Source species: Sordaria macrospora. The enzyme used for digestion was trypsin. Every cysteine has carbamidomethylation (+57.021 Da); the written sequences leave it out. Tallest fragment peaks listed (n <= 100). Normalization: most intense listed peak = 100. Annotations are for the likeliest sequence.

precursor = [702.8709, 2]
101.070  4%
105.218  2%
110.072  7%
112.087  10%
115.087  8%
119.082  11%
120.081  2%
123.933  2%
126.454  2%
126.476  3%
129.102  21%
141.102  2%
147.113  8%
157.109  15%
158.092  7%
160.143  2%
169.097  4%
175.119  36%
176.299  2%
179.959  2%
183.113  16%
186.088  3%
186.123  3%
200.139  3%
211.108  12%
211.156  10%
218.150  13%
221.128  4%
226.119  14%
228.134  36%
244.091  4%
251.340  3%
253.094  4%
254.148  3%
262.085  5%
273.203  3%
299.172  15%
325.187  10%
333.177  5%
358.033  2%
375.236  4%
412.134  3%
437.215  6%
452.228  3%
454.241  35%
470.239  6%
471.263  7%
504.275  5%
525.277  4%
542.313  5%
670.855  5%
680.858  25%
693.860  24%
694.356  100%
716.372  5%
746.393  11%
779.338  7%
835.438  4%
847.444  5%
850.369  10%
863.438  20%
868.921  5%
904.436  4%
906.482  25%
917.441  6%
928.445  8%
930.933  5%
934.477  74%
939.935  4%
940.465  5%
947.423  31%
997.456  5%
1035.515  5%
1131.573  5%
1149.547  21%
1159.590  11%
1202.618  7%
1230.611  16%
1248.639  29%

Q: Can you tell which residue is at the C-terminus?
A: That is arginine (R).

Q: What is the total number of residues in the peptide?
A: The peptide has 13 residues.

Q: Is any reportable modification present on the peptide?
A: No, none.

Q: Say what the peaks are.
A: y1 +R 175.119, y5 542.313, y7 +GF 746.393, y8 +T 847.444, y10 +TS 1035.515, y11 +N 1149.547, y12 +V 1248.639, b4 471.263, b7 +STG 716.372, b8 +F 863.438, b9 +A 934.477, b11 +PQ 1159.590, b12 +A 1230.611, y1-18 157.109, y1-17 158.092, y5-17 525.277, y11-18 1131.573, b4-17 454.241, b9-17 917.441, a8 835.438, a9 906.482, parent-18(2+) 693.860, parent-17(2+) 694.356, AP-28 internal 141.102, AP internal 169.097, PQ internal 226.119, Q immonium 101.070, R-17 immonium 112.087, F immonium 120.081

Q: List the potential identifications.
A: RVNTSTGFAPQAR
Confidence: firm
Runners-up: none close

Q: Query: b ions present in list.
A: b4, b7, b8, b9, b11 and b12.

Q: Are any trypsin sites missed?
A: 1 (after R1).